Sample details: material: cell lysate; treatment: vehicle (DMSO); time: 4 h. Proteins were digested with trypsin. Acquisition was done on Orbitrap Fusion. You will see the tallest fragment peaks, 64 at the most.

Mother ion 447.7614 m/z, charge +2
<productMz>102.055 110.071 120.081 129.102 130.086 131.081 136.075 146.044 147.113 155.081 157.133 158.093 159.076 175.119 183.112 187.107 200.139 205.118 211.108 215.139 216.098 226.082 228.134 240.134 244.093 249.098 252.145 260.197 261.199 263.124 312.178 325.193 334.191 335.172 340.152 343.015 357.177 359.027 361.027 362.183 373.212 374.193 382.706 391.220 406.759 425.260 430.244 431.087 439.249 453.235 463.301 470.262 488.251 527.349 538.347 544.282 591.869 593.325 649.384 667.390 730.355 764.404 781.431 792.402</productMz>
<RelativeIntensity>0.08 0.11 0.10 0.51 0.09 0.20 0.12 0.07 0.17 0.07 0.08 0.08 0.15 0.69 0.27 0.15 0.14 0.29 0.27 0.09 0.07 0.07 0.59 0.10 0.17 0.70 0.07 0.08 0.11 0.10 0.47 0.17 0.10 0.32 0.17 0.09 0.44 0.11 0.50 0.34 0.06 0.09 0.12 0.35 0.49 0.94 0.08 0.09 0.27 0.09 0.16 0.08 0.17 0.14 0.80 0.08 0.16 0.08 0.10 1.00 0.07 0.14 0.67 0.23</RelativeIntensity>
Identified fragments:
- y1 +R, 175.119
- y2 +H, 312.178
- y3 +L, 425.260
- y4 +L, 538.347
- y5 +E, 667.390
- y6 +N, 781.431
- y6++, 391.220
- b2 +LN, 228.134
- b3 +E, 357.177
- b4 +L, 470.262
- y1-NH3, 158.093
- y5-H2O, 649.384
- y5-H2O++, 325.193
- y6-NH3, 764.404
- y6-NH3++, 382.706
- b2-NH3, 211.108
- b3-NH3, 340.152
- b4-NH3, 453.235
- a2, 200.139
- precursor-NH3++, 439.249
- internal-NE-CO, 216.098
- internal-NE-H2O, 226.082
- internal-NE, 244.093
- immonium E, 102.055
- immonium H, 110.071
Likeliest peptide: LNELLHR 0.99
Modifications: none | Molecular formula: C39H67N13O11 | Mass error: -0.1 ppm | Explained intensity: 54% | Bond coverage: 6 of 6 | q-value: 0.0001 | Protein match: DUF4366 domain-containing protein (CLOSTASPAR_02378, C0CZF1) | Position in protein: 29-35